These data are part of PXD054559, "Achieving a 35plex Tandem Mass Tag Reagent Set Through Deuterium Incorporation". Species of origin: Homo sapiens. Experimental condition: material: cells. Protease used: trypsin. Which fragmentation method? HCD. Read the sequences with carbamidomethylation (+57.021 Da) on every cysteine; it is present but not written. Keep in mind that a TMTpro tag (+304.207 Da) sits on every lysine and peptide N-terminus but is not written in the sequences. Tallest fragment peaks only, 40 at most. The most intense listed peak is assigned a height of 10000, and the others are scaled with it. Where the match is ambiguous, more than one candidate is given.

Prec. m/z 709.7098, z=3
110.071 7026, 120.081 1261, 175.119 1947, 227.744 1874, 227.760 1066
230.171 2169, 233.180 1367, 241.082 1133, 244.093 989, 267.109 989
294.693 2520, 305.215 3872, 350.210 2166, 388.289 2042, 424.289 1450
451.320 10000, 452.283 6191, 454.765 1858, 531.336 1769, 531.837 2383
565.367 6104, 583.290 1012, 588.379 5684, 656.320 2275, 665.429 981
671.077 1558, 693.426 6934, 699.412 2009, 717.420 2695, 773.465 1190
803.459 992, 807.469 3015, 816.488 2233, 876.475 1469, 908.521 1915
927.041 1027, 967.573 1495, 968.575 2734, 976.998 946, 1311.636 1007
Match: FIQNTCNEVEHK (99%)
Modified residues: only the fixed ones
Chemical formula: C80[13C]14H149N21[15N]4O28S
Theoretical neutral mass: 2126.1076 Da
Precursor error: +0.0 ppm
Matched intensity: 68%
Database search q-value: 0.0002
Protein match: Nesprin-2 (SYNE2, Q8WXH0)
Taxon: Homo sapiens
Order not fixed by the main ion series: C6-E8
Ion assignments:
- 451.320: y1
- 588.379: y2
- 294.693: y2^2
- 717.420: y3
- 816.488: y4
- 452.283: b1
- 565.367: b2
- 693.426: b3
- 807.469: b4
- 908.521: b5
- 1311.636: b8
- 699.412: y3-H2O
- 350.210: y3-H2O^2
- 424.289: a1
- 665.429: a3
- 244.093: internal NE
- 267.109: internal EH
- 110.071: H immonium
- 120.081: F immonium
- 305.215: intact tag